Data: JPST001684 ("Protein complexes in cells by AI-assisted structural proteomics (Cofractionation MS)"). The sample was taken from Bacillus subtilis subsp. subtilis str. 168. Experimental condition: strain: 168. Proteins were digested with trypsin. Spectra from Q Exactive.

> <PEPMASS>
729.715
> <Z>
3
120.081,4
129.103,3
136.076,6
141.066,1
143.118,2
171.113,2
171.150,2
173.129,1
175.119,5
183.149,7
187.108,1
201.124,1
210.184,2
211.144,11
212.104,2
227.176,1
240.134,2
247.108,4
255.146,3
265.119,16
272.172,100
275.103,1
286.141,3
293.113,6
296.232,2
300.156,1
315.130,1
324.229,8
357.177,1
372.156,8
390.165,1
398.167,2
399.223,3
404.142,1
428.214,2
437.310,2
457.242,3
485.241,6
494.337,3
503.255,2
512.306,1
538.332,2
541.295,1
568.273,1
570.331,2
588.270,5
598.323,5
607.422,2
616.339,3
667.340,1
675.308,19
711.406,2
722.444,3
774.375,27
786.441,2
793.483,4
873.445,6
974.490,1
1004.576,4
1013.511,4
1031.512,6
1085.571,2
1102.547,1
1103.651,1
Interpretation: EYPLILGIDAAGTVVSSNDPR (firm, 99%)
Modifications: none
Theoretical neutral mass: 2186.1219 Da
Bond coverage: 14 of 20
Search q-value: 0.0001
From protein: Putative quinone oxidoreductase YhfP (yhfP, O07615)
Position in protein: 60-80
Organism: Bacillus subtilis
What each peak is:
175.119,y1+
272.172,y2+
588.270,y5+
675.308,y6+
774.375,y7+
873.445,y8+
974.490,y9+
1031.512,y10+
1102.547,y11+
293.113,b2+
390.165,b3+
503.255,b4+
616.339,b5+
786.441,b7+
255.146,y2-NH3+
428.214,y8-H2O++
1013.511,y10-H2O+
275.103,b2-H2O+
372.156,b3-H2O+
485.241,b4-H2O+
598.323,b5-H2O+
711.406,b6-H2O+
265.119,a2+
143.118,internal LG-CO
171.113,internal LG
173.129,internal TV-CO
183.149,internal PL-CO
187.108,internal VS
201.124,internal TV
211.144,internal PL
227.176,internal LI
286.141,internal GID
300.156,internal IDA
315.130,internal DAAG
324.229,internal PLI
357.177,internal GIDA
399.223,internal LGID
404.142,internal SSND
437.310,internal PLIL
494.337,internal PLILG
607.422,internal PLILGI
136.076,imm(Y)